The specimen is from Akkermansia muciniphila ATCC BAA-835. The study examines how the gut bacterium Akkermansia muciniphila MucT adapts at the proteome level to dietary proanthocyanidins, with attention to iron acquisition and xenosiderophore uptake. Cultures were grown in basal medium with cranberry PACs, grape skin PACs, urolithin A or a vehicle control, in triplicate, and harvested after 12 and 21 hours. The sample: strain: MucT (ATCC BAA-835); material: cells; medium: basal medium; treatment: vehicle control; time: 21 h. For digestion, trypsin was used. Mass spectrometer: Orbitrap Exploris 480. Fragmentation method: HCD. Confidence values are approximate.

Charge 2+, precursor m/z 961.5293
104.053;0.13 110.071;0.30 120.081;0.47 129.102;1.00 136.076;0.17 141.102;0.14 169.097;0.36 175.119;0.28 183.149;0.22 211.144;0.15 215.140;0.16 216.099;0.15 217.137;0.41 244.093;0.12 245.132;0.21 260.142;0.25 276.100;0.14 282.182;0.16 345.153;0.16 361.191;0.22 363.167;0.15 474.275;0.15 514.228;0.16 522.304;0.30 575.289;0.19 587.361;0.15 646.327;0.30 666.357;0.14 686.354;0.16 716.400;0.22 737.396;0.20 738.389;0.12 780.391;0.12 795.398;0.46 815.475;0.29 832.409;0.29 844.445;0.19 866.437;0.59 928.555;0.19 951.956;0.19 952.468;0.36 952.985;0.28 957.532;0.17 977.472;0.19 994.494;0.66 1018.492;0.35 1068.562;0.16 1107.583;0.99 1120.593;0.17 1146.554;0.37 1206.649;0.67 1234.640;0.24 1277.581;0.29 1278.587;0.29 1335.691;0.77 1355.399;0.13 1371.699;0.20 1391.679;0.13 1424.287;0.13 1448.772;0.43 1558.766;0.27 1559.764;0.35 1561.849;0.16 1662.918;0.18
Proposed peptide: MKTLLEVLQAGTDYLAR
Estimated probability: 0.99
PTMs: none; Chemical formula: C85H144N22O26S; Error: +5.1 ppm; Backbone bonds with an ion: 12 of 16; From protein: Release factor glutamine methyltransferase (prmC, B2ULA0); Measured neutral mass: 1921.044 Da; Order not fixed by the main ion series: M1-K2, T12-D13, Y14-A16
Marked peaks:
M immonium 104.053
Y immonium 136.076
y1 175.119
int(TL) 215.140
b2 260.142
b3 361.191
b4 474.275
y4 522.304
b5 587.361
b6 716.400
y6 738.389
y7 795.398
b7 815.475
y8 866.437
b8 928.555
y9-17 977.472
y9 994.494
y10 1107.583
y11 1206.649
y12 1335.691
y13 1448.772
y14 1561.849
y15 1662.918
Apparently also in the isolation window: QSFPALMQWWAAQNSR (2+), giving b2 216.099, b3 363.167, y5 575.289, y6 646.327, y7 832.409, y8 1018.492, y10 1277.581, y13 1558.766